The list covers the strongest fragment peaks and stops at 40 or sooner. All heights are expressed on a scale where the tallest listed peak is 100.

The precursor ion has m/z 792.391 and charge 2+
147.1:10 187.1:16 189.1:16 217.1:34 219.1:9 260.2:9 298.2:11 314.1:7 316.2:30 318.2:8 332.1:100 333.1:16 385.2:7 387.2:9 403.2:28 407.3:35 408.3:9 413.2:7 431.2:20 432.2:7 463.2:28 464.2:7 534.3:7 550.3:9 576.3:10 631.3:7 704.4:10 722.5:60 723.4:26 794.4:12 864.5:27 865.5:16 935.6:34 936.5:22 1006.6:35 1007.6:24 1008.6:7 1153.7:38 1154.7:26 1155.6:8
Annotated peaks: 332.1 is b3; 722.5 is y5; 1153.7 is y10; 1006.6 is y9; 407.3 is y3; 935.6 is y8; 217.1 is b2; 403.2 is a4; 864.5 is y7; 1154.7 is y10 iso1; 723.4 is y5 iso1; 1007.6 is y9 iso1; 936.5 is y8 iso1; 431.2 is b4; 189.1 is a2; 865.5 is y7 iso1; 147.1 is y1; 704.4 is y5-H2O; 260.2 is y2; 408.3 is y3 iso1; 550.3 is a5; 432.2 is b4 iso1; 631.3 is b6-H2O; 314.1 is b3-H2O; 413.2 is b4-H2O
Proposed peptide: SEDVFAAAAPW[+31.9898]FLK
Chance of being right: 85%
Molecular formula: C75H106N16O22; Intensity explained: 77%; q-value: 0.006; Protein's organism: Ruminiclostridium cellulolyticum; Precursor neutral mass: 1582.767 Da; Order not fixed by the main ion series: S1-E2, P10-W11

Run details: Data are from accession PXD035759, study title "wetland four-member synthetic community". The proteins had been digested by trypsin. Fragment spectra were generated by HCD and measured on LTQ Orbitrap Elite. Low-resolution MS/MS; allow 0.5 m/z on fragment masses.